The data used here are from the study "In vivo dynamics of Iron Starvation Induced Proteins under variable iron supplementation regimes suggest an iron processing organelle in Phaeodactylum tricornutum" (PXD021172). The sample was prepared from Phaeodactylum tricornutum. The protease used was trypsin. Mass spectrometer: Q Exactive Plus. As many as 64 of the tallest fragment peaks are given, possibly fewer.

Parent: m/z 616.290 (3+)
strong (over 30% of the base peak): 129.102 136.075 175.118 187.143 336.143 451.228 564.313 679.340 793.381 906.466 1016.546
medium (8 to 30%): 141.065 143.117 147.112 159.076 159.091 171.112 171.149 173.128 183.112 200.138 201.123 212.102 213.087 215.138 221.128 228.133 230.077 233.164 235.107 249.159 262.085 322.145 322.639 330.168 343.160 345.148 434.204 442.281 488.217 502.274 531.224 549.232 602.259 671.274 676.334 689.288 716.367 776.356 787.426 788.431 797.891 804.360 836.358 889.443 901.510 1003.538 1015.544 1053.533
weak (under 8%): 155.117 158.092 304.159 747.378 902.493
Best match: [+57.0215]-GM[+15.9949]SIMNSFINDIFER 65% or [+57.0215]-GMSIM[+15.9949]NSFINDIFER 15%
Identified fragments (best match): y1-NH3+ (158.092) | y1+ (175.118) | b2+ (262.085) | y2+ (304.159) | internal IND (343.160) | y3-NH3+ (434.204) | y3+ (451.228) | y4+ (564.313) | y5+ (679.340) | y6-NH3+ (776.356) | y6+ (793.381) | y7-NH3+ (889.443) | y7+ (906.466) | y8+ (1053.533)